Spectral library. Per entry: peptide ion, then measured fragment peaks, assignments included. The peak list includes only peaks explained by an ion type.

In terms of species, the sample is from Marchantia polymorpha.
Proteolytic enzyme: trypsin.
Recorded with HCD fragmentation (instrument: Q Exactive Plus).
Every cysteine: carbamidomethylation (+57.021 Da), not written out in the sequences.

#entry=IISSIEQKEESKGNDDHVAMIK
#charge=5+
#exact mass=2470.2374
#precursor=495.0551
      m/z       int     label
  850.907      0.09     y15^2
  787.366      0.12 y14^2 M+1
  786.860      0.08     y14^2
  749.030      0.27     y20^3
  720.018      0.17     y19^3
  691.344      0.31 y18^3 M+1
  691.007      0.22     y18^3
  657.821      0.10     y12^2
  653.312      0.22     y17^3
  610.296      0.09     y16^3
  561.344      0.14        y5
  550.262      0.12     y10^2
  462.273      0.14        y4
  438.885      0.08     y12^3
  407.216      0.14      y7^2
  349.702      0.09      y6^2
  260.196      0.11        y2
  227.175      0.20        b2
  199.180      1.00        a2
  147.113      0.36        y1
  130.086      0.20    y1-NH3
  129.102      0.45    y1-H2O
  110.071      0.17 H immonium
  102.055      0.11 E immonium
//
Confidence in the match: 99%